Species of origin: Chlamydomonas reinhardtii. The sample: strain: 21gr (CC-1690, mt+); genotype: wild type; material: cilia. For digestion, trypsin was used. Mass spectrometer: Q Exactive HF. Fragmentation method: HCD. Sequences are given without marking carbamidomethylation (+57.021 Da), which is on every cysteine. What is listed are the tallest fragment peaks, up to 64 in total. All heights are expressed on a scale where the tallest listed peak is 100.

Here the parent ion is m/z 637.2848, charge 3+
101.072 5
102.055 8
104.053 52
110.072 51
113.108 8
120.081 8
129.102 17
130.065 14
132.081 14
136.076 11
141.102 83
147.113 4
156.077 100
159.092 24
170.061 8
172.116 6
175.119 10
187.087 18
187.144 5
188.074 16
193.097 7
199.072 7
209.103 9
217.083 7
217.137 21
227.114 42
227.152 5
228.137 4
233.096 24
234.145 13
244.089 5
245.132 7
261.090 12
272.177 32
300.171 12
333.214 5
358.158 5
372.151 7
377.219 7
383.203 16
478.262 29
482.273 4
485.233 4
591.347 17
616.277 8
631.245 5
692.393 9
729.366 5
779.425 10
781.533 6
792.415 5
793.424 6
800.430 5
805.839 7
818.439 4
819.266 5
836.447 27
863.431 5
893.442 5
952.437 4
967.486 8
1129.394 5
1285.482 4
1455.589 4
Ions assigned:
156.077: y1 +H
227.114: y2 +A
383.203: y4 +GV
482.273: y5 +V
952.437: y8 +CYF
805.839: y14^2
300.171: b2 +LW
209.103: y2-H2O
272.177: a2
228.137: GVA internal
102.055: imm. E
110.072: imm. H
120.081: imm. F
136.076: imm. Y
159.092: imm. W
Sequence: LWGYDEGHCYFVGVAH
Match confidence: 0.90
Other contenders: none close
PTMs: only the fixed ones
Elemental formula: C89H116N22O24S
Share of listed intensity explained: 37%
Termini: one end was not made by the enzyme
Residues whose order the peaks leave open: L1-W2, G3-H8, C9-F11, G13-V14